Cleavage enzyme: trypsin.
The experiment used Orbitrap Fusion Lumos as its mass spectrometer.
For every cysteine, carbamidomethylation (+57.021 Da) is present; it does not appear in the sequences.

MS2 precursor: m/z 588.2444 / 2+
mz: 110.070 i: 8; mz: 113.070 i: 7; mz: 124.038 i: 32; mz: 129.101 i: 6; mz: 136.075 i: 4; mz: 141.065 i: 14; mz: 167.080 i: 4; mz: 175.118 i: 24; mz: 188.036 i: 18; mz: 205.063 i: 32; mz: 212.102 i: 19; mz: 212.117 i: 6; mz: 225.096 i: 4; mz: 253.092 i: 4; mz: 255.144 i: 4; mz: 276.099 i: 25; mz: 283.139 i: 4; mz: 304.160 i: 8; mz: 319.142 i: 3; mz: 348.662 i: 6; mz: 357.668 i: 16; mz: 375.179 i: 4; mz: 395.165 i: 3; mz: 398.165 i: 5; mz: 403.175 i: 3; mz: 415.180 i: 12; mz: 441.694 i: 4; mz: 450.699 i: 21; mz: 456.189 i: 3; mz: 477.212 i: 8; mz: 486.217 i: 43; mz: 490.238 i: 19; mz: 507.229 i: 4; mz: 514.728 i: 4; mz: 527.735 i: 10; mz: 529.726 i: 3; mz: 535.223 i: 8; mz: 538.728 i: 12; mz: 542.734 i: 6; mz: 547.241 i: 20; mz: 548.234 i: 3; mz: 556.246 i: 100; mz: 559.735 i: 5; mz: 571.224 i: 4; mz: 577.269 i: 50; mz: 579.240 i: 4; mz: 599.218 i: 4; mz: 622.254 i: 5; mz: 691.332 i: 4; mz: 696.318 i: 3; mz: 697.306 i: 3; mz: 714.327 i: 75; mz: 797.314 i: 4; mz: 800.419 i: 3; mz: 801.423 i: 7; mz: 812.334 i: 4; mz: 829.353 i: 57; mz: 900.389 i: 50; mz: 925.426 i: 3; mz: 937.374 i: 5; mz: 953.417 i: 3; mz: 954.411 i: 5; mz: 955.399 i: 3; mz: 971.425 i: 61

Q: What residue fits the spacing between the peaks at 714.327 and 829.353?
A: The gap is 115.026, which matches aspartate (D), residue mass 115.027.

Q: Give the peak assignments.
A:
y1: 175.118
y2: 304.160
y3: 490.238
y4: 577.269
y5: 714.327
y5++: 357.668
y6: 829.353
y6++: 415.180
y7: 900.389
y7++: 450.699
y8: 971.425
y8++: 486.217
y9++: 559.735
b2: 205.063
b3: 276.099
b6: 599.218
y5-H2O: 696.318
y5-NH3: 697.306
y5-H2O++: 348.662
y6-NH3: 812.334
y7-H2O++: 441.694
y8-H2O: 953.417
y8-H2O++: 477.212
y9-CH4SO++: 527.735
b2-CH4SO: 141.065
b3-CH4SO: 212.102
b4-CH4SO: 283.139
b5-CH4SO: 398.165
b6-CH4SO: 535.223
b7-CH4SO: 622.254
b9-CH4SO: 937.374
a6: 571.224
precursor-CH4SO++: 556.246
precursor-H2O++: 579.240
int HS: 225.096
int DH: 253.092
int AADH: 395.165
immonium H: 110.070

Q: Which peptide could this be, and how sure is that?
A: GM(+15.99)AADHSWER
P(correct): 99%

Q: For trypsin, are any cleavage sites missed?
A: No site was missed.

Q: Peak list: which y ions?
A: y1, y2, y3, y4, y5, y6, y7, y8 and y9.